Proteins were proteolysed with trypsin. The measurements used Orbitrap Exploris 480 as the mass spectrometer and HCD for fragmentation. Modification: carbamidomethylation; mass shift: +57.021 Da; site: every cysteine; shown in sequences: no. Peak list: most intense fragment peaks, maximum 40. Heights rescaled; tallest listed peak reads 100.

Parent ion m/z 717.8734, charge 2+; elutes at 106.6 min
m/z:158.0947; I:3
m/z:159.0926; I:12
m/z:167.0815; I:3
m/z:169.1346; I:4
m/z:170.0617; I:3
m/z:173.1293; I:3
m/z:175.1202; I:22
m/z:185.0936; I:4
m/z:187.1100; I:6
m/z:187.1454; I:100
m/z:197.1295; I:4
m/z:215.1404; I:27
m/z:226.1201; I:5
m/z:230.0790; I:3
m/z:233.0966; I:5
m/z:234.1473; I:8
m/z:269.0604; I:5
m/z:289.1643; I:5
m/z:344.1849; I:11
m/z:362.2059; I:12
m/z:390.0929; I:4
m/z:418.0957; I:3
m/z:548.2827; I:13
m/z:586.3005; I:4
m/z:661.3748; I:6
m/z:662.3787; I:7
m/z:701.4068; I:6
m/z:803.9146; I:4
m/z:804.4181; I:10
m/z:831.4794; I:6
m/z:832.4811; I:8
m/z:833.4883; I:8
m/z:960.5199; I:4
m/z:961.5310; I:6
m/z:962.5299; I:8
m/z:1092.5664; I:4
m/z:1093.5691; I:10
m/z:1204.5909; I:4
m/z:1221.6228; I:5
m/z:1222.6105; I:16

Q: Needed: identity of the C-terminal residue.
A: Lysine, K.

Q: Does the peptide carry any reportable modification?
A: No modification to report.

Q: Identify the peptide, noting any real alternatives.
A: TIEMEGLLWGASK 99%

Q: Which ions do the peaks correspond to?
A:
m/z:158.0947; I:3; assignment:unknown
m/z:159.0926; I:12; assignment:immonium W
m/z:167.0815; I:3; assignment:unknown
m/z:169.1346; I:4; assignment:unknown
m/z:170.0617; I:3; assignment:unknown
m/z:173.1293; I:3; assignment:unknown
m/z:175.1202; I:22; assignment:unknown
m/z:185.0936; I:4; assignment:unknown
m/z:187.1100; I:6; assignment:unknown
m/z:187.1454; I:100; assignment:a2
m/z:197.1295; I:4; assignment:b2-18
m/z:215.1404; I:27; assignment:b2
m/z:226.1201; I:5; assignment:unknown
m/z:230.0790; I:3; assignment:unknown
m/z:233.0966; I:5; assignment:unknown
m/z:234.1473; I:8; assignment:y2
m/z:269.0604; I:5; assignment:unknown
m/z:289.1643; I:5; assignment:unknown
m/z:344.1849; I:11; assignment:b3
m/z:362.2059; I:12; assignment:y4
m/z:390.0929; I:4; assignment:unknown
m/z:418.0957; I:3; assignment:unknown
m/z:548.2827; I:13; assignment:y5
m/z:586.3005; I:4; assignment:unknown
m/z:661.3748; I:6; assignment:y6
m/z:662.3787; I:7; assignment:unknown
m/z:701.4068; I:6; assignment:unknown
m/z:803.9146; I:4; assignment:unknown
m/z:804.4181; I:10; assignment:unknown
m/z:831.4794; I:6; assignment:y8
m/z:832.4811; I:8; assignment:unknown
m/z:833.4883; I:8; assignment:unknown
m/z:960.5199; I:4; assignment:y9
m/z:961.5310; I:6; assignment:unknown
m/z:962.5299; I:8; assignment:unknown
m/z:1092.5664; I:4; assignment:unknown
m/z:1093.5691; I:10; assignment:unknown
m/z:1204.5909; I:4; assignment:unknown
m/z:1221.6228; I:5; assignment:unknown
m/z:1222.6105; I:16; assignment:unknown

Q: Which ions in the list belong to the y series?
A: y2, y4, y5, y6, y8 and y9.

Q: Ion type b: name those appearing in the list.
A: b2 and b3.